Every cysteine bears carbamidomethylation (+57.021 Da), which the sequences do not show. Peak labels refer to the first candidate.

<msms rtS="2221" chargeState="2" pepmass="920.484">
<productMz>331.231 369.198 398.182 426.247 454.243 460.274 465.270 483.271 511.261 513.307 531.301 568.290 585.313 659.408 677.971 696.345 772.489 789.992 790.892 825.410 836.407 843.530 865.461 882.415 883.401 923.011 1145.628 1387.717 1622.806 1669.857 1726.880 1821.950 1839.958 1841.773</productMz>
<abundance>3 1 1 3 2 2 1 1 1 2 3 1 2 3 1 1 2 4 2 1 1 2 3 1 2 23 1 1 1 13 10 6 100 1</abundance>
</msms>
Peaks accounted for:
| m/z | ion |
|---|---|
| 331.231 | y3 |
| 398.182 | internal GPWG |
| 426.247 | a4 |
| 454.243 | b4 |
| 460.274 | y4 |
| 483.271 | a5 |
| 511.261 | b5 |
| 513.307 | y5-H2O |
| 568.290 | b6 |
| 659.408 | y6 |
| 696.345 | b7 |
| 772.489 | y7 |
| 843.530 | y8 |
| 882.415 | b9 |
| 1622.806 | b16 |
| 1669.857 | y16 |
| 1726.880 | y17 |
| 1839.958 | p |
Proposed sequence: LGPWGGQADDALKAELAK
Posterior probability: 99%
Mods: none | Elemental formula: C82H130N22O26 | Calculated mass: 1838.9527 Da | Organism: Caulobacter vibrioides | Order not fixed by the main ion series: P3-W4, A8-D9, K13-A14, A17-K18

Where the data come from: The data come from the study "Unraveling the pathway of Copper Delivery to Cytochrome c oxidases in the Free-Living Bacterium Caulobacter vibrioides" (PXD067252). The sample is from Caulobacter vibrioides NA1000. Experimental condition: strain: NA1000; material: whole cells. Protease: trypsin. Acquisition instrument: timsTOF Pro.